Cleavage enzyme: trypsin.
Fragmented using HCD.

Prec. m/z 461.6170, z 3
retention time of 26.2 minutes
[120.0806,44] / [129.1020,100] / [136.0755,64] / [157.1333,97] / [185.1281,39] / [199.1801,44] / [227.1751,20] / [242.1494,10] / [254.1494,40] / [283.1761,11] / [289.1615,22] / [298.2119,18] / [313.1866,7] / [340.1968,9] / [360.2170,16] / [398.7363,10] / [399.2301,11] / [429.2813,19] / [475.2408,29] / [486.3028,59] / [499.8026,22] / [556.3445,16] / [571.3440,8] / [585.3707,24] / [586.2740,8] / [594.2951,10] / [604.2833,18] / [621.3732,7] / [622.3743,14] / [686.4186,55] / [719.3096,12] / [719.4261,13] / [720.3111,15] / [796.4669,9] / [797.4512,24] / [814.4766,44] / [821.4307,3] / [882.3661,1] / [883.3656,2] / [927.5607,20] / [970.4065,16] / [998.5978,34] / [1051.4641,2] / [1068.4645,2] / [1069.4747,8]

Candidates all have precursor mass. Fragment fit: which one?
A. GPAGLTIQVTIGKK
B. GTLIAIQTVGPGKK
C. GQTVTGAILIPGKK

Answer: B, GTLIAIQTVGPGKK. Matched b and y ions: 0 for A, 9 for B and 1 for C.

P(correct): 99%
Fragment ions: 129.1020 y1-H2O, 254.1494 b3-H2O, 283.1761 internal-PGK, 298.2119 internal-LIA, 313.1866 internal-AIQ, 340.1968 internal-GPGK, 398.7363 y8-H2O 2+, 399.2301 y8-NH3 2+, 429.2813 y4, 486.3028 y5, 499.8026 y10 2+, 556.3445 y11 2+, 585.3707 y6, 686.4186 y7, 796.4669 y8-H2O, 797.4512 y8-NH3, 814.4766 y8, 927.5607 y9, 998.5978 y10